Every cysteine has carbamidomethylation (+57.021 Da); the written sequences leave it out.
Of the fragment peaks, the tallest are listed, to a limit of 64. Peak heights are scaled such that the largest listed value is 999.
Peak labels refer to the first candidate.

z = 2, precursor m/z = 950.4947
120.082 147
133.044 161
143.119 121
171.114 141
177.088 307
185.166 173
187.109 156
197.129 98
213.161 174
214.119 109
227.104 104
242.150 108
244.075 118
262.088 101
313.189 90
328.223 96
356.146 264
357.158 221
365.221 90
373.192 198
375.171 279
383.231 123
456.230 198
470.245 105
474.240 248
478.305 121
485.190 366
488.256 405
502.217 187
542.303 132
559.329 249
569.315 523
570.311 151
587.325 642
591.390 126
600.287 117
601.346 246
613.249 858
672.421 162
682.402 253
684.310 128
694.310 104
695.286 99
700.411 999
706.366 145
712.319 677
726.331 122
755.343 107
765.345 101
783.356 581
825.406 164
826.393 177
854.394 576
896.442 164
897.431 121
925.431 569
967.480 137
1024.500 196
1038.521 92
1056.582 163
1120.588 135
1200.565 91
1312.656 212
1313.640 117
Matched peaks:
m/z 177.088: y2
m/z 213.161: b2
m/z 373.192: b3
m/z 474.240: b4
m/z 587.325: b5
m/z 700.411: b6
m/z 1312.656: b11
m/z 456.230: b4-H2O
m/z 569.315: b5-H2O
m/z 682.402: b6-H2O
m/z 185.166: a2
m/z 559.329: a5
m/z 214.119: int(AAA)
m/z 242.150: int(VAA)
m/z 313.189: int(VAAA)
m/z 328.223: int(TLL)
m/z 356.146: int(PEE)
m/z 357.158: int(CTL-H2O)
m/z 375.171: int(CTL)
m/z 485.190: int(PEEE)
m/z 488.256: int(CTLL)
m/z 613.249: int(PEEEQ)
m/z 712.319: int(PEEEQV)
m/z 133.044: Imm-C(cam)
Likeliest peptide: LVCTLLPEEEQVAAAVSA (prob. 0.90)
Precursor mass error: +4.7 ppm
Matched intensity: 54%
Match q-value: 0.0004

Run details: Sample species: Arabidopsis thaliana. Sample details: strain: Col-0; genotype: wild type; material: seedlings (cotyledons); treatment: none (no lincomycin); time: 6 days after sowing; extract: soluble protein fraction. Digestion was done with trypsin. Acquisition was done on Q Exactive.